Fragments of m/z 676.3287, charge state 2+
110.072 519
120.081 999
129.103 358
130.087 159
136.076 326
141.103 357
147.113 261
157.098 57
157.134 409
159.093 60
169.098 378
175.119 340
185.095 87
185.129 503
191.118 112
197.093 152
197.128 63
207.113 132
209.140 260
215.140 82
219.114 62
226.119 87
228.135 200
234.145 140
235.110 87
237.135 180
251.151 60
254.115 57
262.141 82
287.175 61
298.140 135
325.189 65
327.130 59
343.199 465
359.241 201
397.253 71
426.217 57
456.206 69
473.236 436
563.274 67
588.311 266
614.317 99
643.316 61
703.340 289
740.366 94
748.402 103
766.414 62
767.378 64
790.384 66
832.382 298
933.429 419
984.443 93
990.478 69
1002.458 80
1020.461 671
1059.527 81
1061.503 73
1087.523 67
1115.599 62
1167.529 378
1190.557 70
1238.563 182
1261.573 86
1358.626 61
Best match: IAFSTEDNDAIR, probability 0.99
Modifications: none
Error: +1.0 ppm
Intensity explained: 45%
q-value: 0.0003
Neutral mass: 1350.643 Da
Order not fixed by the main ion series: N8-D9, A10-I11
Marked peaks: 120.081 = imm. F; 1020.461 = y9; 185.129 = b2; 933.429 = y8; 157.134 = a2; 1167.529 = y10; 175.119 = y1; 832.382 = y7; 703.340 = y6; 588.311 = y5; 359.241 = y3; 1238.563 = y11; 207.113 = internal FS-CO; 191.118 = internal AF-CO; 235.110 = internal FS; 1002.458 = y9-H2O; 219.114 = internal AF

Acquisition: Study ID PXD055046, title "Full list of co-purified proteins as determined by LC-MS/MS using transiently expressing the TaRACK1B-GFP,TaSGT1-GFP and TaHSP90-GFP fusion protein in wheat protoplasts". Sample: Triticum aestivum. Sample details: material: protoplasts; genotype: transient expression of TaSGT1-GFP; treatment: bait TaSGT1-GFP; time: 16 h after transfection; extract: immunoprecipitation eluate. Enzyme used for proteolysis: trypsin. Fragmentation was done with HCD.